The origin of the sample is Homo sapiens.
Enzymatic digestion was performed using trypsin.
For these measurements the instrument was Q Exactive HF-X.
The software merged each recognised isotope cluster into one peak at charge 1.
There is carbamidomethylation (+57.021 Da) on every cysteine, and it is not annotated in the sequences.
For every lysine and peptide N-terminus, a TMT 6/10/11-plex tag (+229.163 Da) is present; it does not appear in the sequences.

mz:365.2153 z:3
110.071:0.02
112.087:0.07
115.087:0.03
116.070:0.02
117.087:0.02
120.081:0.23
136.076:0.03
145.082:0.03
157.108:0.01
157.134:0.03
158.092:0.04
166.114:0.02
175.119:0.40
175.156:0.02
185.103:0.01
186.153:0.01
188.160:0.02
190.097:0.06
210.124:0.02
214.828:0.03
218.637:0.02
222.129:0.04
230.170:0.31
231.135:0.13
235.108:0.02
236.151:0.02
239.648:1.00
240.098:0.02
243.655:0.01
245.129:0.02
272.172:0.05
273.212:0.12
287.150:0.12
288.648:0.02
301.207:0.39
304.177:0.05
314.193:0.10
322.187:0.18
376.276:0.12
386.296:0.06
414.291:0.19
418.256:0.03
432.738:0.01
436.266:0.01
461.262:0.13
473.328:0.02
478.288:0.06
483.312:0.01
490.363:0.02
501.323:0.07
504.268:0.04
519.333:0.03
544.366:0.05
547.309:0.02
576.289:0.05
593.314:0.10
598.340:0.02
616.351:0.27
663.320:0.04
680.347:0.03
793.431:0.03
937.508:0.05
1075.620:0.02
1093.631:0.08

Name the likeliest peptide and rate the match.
{"ALSDFRR": "99%"}

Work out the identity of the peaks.
m/z 175.119: y1
m/z 166.114: y2++
m/z 478.288: y3
m/z 239.648: y3++
m/z 593.314: y4
m/z 680.347: y5
m/z 793.431: y6
m/z 301.207: b1
m/z 414.291: b2
m/z 501.323: b3
m/z 616.351: b4
m/z 157.108: y1-H2O
m/z 158.092: y1-NH3
m/z 314.193: y2-NH3
m/z 461.262: y3-NH3
m/z 231.135: y3-NH3++
m/z 576.289: y4-NH3
m/z 288.648: y4-NH3++
m/z 663.320: y5-NH3
m/z 483.312: b3-H2O
m/z 598.340: b4-H2O
m/z 273.212: a1
m/z 386.296: a2
m/z 473.328: a3
m/z 1093.631: prec
m/z 304.177: int. FR
m/z 112.087: imm. R-NH3
m/z 120.081: imm. F
m/z 230.170: tag ion